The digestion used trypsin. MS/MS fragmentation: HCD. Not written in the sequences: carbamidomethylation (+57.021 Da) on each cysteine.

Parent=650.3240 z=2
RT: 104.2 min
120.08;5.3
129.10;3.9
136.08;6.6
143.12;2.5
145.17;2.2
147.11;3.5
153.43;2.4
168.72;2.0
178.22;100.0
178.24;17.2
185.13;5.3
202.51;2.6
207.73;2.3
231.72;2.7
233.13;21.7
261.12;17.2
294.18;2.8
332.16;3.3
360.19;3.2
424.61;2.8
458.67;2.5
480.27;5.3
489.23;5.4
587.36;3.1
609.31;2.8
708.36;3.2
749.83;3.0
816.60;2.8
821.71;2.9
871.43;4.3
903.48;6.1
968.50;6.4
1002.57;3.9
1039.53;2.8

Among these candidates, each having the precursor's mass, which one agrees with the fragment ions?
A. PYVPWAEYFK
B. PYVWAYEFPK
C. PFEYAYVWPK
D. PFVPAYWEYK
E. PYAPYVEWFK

Candidate E, PYAPYVEWFK. The number of matched b and y ions is 5 for A, 4 for B, 1 for C, 1 for D and 10 for E.

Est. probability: 99%
Matched peaks:
- imm. F, 120.08
- y1-H2O, 129.10
- imm. Y, 136.08
- y1, 147.11
- a2, 233.13
- b2, 261.12
- y2, 294.18
- b3, 332.16
- int. PYV, 360.19
- y3, 480.27
- int. PYVE, 489.23
- y4, 609.31
- y5, 708.36
- y6, 871.43
- y7, 968.50
- y8, 1039.53